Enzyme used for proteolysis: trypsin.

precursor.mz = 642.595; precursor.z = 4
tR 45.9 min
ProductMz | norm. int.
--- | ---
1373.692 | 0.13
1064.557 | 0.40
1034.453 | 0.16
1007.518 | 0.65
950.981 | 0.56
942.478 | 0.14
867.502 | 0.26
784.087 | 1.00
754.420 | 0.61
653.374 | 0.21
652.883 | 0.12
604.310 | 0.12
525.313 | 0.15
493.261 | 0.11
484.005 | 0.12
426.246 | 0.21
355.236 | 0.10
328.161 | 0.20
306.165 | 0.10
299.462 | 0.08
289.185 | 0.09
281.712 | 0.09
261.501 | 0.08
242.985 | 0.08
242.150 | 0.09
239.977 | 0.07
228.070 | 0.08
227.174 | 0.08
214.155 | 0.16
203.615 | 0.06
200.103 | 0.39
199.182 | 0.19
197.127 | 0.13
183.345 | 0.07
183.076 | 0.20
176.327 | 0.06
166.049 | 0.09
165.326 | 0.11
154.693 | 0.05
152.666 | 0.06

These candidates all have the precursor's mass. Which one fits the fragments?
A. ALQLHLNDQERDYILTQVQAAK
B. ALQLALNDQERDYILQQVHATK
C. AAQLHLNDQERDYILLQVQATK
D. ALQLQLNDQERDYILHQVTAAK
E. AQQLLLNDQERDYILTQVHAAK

E, which is AQQLLLNDQERDYILTQVHAAK.

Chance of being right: 99%
What each peak is:
ion	m/z
y3	289.185
y4	426.246
y5	525.313
y6	653.374
y7	754.420
y8	867.502
y16++	950.981
y17++	1007.518
b2	200.103
b3	328.161
b20+++	784.087
y16-NH3++	942.478
b2-NH3	183.076
internal LL-CO	199.182
internal QL-CO	214.155
internal LL	227.174
internal QL	242.150
internal QLL	355.236